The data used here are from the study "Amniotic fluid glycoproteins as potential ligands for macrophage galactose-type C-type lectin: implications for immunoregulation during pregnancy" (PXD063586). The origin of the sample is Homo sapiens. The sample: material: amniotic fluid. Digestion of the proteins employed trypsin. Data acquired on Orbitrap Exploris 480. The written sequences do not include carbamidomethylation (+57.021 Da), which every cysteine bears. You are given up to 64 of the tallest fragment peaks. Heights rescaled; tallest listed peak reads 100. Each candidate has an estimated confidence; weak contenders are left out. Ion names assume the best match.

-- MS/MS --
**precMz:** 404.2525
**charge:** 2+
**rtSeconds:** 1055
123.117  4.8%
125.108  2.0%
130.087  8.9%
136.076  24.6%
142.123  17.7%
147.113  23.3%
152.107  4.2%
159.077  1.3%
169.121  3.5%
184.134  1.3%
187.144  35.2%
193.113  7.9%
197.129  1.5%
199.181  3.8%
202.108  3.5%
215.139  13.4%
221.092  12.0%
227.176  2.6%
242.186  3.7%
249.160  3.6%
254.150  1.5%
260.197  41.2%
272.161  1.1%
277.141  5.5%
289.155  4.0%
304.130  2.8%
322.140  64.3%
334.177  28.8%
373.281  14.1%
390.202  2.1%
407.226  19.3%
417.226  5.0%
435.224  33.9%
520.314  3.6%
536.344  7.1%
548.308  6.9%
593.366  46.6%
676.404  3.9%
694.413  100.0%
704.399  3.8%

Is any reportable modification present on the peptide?
No, none.

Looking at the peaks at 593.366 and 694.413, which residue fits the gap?
The separation is 101.047, consistent with threonine (T) at residue mass 101.048.

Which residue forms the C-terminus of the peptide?
K (lysine).

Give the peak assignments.
mz,ion
147.113,y1
260.197,y2
373.281,y3
536.344,y4
593.366,y5
694.413,y6
215.139,b2
272.161,b3
435.224,b4
548.308,b5
130.087,y1-NH3
242.186,y2-H2O
676.404,y6-H2O
197.129,b2-H2O
254.150,b3-H2O
187.144,a2
407.226,a4
520.314,a5
159.077,internal-TG
199.181,internal-II-CO
221.092,internal-GY
227.176,internal-II
304.130,internal-TGY-H2O
322.140,internal-TGY
334.177,internal-GYI
136.076,Y immonium

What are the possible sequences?
ITGYIIK [99%]

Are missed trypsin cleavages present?
No.